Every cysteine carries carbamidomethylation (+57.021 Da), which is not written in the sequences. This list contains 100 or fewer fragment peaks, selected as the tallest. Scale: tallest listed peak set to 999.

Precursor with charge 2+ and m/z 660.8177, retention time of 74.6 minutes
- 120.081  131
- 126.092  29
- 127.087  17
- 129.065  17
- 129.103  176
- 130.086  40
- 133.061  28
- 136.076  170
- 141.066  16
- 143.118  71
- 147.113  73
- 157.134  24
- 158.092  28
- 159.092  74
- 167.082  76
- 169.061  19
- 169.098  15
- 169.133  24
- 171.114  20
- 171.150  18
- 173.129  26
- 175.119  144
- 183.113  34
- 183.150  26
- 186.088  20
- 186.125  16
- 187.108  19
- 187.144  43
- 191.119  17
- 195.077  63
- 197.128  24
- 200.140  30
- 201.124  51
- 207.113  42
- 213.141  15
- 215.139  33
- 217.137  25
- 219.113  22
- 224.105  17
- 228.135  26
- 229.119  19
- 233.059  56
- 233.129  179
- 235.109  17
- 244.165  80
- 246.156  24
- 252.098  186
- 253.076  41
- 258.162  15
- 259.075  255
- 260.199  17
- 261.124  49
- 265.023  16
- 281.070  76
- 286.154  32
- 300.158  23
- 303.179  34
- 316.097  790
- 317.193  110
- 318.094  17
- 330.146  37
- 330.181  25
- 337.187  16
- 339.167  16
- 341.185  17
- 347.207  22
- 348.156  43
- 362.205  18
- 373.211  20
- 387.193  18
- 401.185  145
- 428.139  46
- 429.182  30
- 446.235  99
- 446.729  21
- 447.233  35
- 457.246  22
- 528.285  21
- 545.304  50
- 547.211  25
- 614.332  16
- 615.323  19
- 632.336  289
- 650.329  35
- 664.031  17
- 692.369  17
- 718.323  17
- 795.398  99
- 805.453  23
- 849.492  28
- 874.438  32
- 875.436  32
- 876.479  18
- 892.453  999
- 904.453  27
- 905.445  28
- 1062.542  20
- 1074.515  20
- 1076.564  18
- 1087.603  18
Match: (-17.03)-QM(+15.99)GLPYSVEAAR
Certainty: 99%
Precursor mass error: +2.2 ppm
Backbone bonds with an ion: 10 of 11
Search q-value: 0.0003
Measured neutral mass: 1319.621 Da
Ion assignments: 175.119 is y1; 246.156 is y2; 317.193 is y3; 446.235 is y4; 545.304 is y5; 632.336 is y6; 795.398 is y7; 892.453 is y8; 446.729 is y8++; 259.075 is b2; 316.097 is b3; 429.182 is b4; 158.092 is y1-NH3; 874.438 is y8-H2O; 195.077 is b2-CH4SO; 252.098 is b3-CH4SO; 401.185 is a4; 143.118 is int(GL-CO); 169.098 is int(SV-H2O); 171.114 is int(GL); 187.108 is int(SV); 201.124 is int(VE-CO); 229.119 is int(VE); 233.129 is int(PY-CO); 261.124 is int(PY); 330.146 is int(PYS-H2O); 348.156 is int(PYS); 136.076 is immonium Y; 875.436 is y8-H2O M+1

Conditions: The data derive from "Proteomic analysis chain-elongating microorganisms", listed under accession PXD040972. Recorded for this sample: organism: Clostridium kluyveri-dominated enrichment culture; material: cell pellet; medium: mineral medium. The peptides result from digestion with trypsin. For these measurements the instrument was Q Exactive and fragmentation was done by HCD.